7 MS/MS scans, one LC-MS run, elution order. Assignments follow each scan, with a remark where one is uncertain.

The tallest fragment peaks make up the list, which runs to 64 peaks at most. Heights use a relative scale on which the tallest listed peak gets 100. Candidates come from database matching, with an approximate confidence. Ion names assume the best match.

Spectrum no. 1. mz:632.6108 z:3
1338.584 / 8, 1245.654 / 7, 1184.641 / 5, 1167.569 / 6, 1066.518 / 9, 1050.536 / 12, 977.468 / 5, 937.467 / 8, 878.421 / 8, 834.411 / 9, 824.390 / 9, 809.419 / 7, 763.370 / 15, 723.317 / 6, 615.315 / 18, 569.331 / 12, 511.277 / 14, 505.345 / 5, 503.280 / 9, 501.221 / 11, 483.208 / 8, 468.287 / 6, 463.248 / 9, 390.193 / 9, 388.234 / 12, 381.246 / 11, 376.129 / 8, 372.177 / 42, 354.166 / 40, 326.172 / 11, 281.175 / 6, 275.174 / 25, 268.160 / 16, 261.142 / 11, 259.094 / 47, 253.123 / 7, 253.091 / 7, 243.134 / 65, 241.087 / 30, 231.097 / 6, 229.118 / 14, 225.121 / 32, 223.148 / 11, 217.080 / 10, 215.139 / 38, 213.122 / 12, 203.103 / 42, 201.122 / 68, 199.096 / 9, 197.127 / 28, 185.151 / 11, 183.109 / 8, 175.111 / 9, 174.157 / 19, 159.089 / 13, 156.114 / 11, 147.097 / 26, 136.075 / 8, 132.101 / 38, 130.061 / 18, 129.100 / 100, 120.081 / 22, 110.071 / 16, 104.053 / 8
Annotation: [(275.17, "y2 +KQ"), (503.28, "y4 +DI"), (763.37, "y6 +ME"), (834.41, "y7 +A"), (229.12, "b2 +DI"), (201.12, "a2"), (104.05, "immonium M")]
Leading candidate: DIGSESTEDQAMEDIKQ
Assignment confidence: 0.75
Not ruled out: none close

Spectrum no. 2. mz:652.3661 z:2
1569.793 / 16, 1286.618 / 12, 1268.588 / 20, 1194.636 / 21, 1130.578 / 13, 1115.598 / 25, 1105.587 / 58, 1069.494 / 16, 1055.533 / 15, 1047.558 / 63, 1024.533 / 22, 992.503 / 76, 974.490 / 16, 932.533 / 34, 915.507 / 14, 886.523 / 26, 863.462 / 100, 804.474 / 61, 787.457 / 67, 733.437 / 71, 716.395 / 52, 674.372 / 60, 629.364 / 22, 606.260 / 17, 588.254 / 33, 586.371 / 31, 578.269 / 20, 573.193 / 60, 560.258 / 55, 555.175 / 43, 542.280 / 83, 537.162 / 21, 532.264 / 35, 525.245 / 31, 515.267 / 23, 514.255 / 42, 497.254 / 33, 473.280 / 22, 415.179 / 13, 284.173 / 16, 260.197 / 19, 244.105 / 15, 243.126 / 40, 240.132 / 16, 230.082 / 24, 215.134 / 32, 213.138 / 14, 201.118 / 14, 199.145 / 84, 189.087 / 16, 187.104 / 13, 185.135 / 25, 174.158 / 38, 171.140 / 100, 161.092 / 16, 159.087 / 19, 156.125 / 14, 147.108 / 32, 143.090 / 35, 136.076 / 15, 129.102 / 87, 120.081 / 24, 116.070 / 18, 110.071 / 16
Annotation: [(629.36, "y6"), (716.40, "y7 +S"), (863.46, "y8 +F"), (992.50, "y9 +E"), (1105.59, "y10 +I"), (199.15, "b2 +VV"), (129.10, "y1-H2O"), (974.49, "y9-H2O"), (120.08, "immonium F")]
Leading candidate: VVIEFSSPNIAK
Assignment confidence: 0.90
Not ruled out: none close

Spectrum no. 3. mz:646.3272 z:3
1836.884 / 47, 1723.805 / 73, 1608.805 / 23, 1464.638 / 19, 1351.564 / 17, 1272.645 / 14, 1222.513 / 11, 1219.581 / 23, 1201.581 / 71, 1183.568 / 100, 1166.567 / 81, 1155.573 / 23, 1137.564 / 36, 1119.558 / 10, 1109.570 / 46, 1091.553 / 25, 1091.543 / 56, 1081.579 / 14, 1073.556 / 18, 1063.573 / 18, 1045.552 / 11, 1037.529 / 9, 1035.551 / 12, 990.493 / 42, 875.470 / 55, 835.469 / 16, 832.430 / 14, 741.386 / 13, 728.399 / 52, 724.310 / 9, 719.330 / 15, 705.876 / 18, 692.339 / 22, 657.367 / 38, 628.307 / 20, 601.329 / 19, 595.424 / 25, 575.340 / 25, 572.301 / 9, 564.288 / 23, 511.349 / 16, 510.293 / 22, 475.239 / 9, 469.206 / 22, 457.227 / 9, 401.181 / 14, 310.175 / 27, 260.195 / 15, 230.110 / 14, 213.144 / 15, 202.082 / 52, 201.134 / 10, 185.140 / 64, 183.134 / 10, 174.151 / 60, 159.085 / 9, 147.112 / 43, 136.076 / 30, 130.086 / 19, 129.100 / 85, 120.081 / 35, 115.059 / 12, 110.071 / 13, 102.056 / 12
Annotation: [(147.11, "y1 +K"), (260.20, "y2 +I"), (1045.55, "y9"), (1608.81, "y13"), (1723.81, "y14 +D"), (1836.88, "y15 +L"), (457.23, "b4"), (130.09, "y1-NH3"), (310.18, "b3-H2O"), (102.06, "immonium E"), (136.08, "immonium Y")]
Leading candidate: VLDEYRDIEDADELIK selected as M+1
Assignment confidence: 0.70
Not ruled out: none close

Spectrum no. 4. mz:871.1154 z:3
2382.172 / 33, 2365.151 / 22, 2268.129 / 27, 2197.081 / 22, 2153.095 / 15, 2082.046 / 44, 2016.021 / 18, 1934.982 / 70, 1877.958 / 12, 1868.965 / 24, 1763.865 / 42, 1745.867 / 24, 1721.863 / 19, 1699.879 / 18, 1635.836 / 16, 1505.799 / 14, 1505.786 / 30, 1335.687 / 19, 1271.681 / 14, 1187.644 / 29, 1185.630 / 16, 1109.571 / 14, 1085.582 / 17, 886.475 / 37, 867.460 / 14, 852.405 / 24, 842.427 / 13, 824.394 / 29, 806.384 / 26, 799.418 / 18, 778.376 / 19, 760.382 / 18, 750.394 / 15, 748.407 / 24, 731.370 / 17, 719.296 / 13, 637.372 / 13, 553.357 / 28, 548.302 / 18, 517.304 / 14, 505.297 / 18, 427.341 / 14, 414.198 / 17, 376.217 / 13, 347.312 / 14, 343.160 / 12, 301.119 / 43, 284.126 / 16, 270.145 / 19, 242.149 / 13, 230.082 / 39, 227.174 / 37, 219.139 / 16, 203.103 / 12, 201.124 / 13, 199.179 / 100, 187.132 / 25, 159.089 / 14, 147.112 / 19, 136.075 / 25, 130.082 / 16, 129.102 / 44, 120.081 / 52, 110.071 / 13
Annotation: [(147.11, "y1 +K"), (760.38, "y6"), (1187.64, "y11"), (2082.05, "y19"), (2153.10, "y20 +A"), (1721.86, "b16"), (129.10, "a2"), (110.07, "immonium H"), (120.08, "immonium F"), (159.09, "immonium W")]
Leading candidate: GVNWAAFHPTMPLIVSGADDRQVK selected as M+2
Assignment confidence: 0.25
Not ruled out: SQSRQRPPLERTKPSEDSLSGQK - 0.15

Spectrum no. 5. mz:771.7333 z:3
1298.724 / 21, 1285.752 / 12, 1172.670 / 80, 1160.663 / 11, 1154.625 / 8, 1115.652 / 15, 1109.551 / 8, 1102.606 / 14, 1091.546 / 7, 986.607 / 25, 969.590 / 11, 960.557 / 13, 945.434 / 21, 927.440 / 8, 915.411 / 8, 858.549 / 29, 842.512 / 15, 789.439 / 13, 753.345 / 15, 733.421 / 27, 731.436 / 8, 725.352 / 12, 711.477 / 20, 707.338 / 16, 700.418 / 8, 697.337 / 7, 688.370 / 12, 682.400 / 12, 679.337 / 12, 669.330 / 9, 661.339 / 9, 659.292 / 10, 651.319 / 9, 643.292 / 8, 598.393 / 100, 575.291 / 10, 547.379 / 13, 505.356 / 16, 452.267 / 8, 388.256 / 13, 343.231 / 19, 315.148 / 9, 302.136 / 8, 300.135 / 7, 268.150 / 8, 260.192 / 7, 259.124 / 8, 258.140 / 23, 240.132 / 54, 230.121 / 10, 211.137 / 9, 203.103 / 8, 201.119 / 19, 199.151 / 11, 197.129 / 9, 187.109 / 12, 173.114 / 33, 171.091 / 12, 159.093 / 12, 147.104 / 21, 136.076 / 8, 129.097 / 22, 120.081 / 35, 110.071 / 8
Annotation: [(789.44, "y7"), (1102.61, "y10 +AEL"), (1298.72, "y12 +PV"), (302.14, "b3 +SDV"), (659.29, "b6 +EEV"), (915.41, "b8 +QQ")]
Leading candidate: SDVEEVQQVPVAELTIEDALK selected as M+1
Assignment confidence: 0.85
Not ruled out: none close

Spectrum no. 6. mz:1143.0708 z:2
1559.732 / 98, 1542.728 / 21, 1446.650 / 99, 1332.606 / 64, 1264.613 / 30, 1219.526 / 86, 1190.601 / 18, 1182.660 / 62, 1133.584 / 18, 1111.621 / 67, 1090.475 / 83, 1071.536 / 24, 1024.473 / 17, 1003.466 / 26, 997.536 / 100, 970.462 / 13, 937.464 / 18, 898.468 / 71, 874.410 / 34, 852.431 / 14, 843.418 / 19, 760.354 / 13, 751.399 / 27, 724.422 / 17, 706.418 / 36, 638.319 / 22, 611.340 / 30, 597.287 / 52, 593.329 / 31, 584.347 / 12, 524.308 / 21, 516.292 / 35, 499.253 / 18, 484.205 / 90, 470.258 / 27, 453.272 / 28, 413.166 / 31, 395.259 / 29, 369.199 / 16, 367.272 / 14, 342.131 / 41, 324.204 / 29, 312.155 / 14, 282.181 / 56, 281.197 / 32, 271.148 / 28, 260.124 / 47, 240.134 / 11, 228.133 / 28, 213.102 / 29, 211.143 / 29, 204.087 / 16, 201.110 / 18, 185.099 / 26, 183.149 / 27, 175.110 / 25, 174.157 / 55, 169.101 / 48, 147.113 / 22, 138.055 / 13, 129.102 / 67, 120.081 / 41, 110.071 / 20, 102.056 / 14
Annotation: [(516.29, "y4"), (760.35, "y6 +ED"), (874.41, "y7 +N"), (1090.48, "y9 +SE"), (1219.53, "y10 +E"), (1332.61, "y11 +L"), (1446.65, "y12 +N"), (1559.73, "y13 +L"), (282.18, "b3 +API"), (395.26, "b4 +I"), (524.31, "b5 +E"), (611.34, "b6 +S"), (724.42, "b7 +I"), (1542.73, "y13-NH3"), (593.33, "b6-H2O"), (706.42, "b7-H2O"), (367.27, "a4"), (453.27, "internal-PIIE"), (470.26, "internal-LNLE"), (102.06, "immonium E")]
Leading candidate: APIIESILNLESENEDNNIR selected as M+2
Assignment confidence: 0.90
Not ruled out: none close

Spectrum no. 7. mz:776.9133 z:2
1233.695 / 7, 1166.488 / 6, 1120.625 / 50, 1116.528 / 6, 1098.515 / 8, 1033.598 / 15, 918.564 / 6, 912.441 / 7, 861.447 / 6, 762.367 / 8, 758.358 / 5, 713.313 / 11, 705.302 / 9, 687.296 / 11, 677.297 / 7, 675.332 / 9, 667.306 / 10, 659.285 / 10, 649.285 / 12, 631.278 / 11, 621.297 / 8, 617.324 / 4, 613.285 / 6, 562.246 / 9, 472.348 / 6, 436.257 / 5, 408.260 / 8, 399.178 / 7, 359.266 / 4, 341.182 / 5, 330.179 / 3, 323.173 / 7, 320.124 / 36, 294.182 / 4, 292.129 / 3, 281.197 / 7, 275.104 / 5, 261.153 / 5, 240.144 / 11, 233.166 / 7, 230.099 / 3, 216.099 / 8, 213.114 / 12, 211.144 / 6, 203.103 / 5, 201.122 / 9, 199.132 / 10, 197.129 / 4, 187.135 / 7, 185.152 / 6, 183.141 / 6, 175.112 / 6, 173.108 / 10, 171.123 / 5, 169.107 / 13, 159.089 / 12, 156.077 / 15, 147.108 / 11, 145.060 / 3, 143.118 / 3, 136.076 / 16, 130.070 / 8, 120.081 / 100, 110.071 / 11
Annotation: [(359.27, "y3 +VLK"), (472.35, "y4 +I"), (918.56, "y8"), (1033.60, "y9 +N[+0.9840]"), (1120.63, "y10 +S"), (320.12, "b3 +DGF"), (145.06, "a2"), (292.13, "a3"), (120.08, "immonium F")]
Leading candidate: DGFISN[+0.9840]GELFIVLK
Assignment confidence: 0.80
Not ruled out: none close

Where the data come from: The proteins underwent trypsin digestion.